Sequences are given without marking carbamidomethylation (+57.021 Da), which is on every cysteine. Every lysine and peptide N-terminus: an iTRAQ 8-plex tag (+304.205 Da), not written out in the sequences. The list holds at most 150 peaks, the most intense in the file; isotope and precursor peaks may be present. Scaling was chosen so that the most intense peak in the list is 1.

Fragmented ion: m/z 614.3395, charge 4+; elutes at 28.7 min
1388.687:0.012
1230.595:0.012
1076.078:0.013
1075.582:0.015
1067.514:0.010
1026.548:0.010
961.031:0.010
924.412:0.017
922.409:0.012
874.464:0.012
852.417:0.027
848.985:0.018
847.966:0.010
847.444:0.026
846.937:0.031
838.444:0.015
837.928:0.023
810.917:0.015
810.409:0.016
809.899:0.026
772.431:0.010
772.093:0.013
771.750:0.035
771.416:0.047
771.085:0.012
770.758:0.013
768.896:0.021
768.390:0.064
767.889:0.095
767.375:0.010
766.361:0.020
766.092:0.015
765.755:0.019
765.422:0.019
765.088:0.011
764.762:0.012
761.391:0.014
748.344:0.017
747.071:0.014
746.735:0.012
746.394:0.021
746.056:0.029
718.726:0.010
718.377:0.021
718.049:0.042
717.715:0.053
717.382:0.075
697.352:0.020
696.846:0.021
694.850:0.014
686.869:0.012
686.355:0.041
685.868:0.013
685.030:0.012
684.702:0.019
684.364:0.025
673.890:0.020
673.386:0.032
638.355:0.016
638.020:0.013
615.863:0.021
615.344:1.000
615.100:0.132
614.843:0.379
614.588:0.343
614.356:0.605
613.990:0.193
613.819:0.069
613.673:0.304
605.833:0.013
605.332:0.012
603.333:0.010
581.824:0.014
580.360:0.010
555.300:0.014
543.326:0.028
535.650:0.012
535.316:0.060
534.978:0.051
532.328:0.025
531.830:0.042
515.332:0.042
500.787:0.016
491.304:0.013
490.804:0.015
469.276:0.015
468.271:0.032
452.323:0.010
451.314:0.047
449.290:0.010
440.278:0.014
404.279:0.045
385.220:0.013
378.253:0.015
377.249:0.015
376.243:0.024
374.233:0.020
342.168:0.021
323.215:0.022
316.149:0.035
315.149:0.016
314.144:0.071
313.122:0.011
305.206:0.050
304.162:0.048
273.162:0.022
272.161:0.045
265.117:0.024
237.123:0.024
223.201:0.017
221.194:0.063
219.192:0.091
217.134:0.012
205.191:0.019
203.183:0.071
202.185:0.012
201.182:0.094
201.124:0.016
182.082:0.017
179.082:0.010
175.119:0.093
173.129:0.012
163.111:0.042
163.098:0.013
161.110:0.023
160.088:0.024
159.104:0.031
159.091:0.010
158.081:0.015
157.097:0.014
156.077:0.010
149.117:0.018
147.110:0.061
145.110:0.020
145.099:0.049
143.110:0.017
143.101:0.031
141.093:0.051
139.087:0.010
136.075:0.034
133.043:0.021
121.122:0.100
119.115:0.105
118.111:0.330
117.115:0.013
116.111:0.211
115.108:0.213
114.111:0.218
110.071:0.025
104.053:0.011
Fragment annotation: y1 +R 175.119 | y5 543.326 | y5 2+ 272.161 | y7 2+ +SK 531.830 | y10 2+ +PAD 673.386 | y12 3+ +TR 534.978 | y16 3+ 684.364 | b1 +V 404.279 | b2 +M 535.316 | b5 +MGE 852.417 | b7 2+ +TR 555.300 | b10 2+ +PAD 696.846 | b12 3+ +SK 638.020 | b15-NH3 2+ 1075.582 | Imm-M 104.053 | tag reporter 114.111 | tag reporter 115.108 | tag reporter 116.111 | tag reporter 117.115 | tag reporter 118.111 | tag reporter 119.115 | tag reporter 121.122 | y7 2+ iso1 532.328 | b12 3+ iso1 638.355 | y10 2+ iso1 673.890 | y16 3+ iso1 684.702 | y16 3+ iso2 685.030 | b10 2+ iso1 697.352 | b15-NH3 2+ iso1 1076.078
Best hit: VMMGETRPADSKPGTIR
ID confidence: highly likely, 90%
Lower-ranked matches: none found
Formula: C90[13C]14H180N30[15N]2O31S2
Calculated monoisotopic mass: 2453.3344 Da
Bonds covered: 7 of 16

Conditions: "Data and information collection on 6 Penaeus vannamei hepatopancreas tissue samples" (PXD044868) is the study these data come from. The sample originates from Penaeus vannamei. Conditions of this sample: material: hepatopancreas; treatment: white spot syndrome virus infection; time: 12 h post infection. Proteins were digested with trypsin. Which instrument? Q Exactive HF.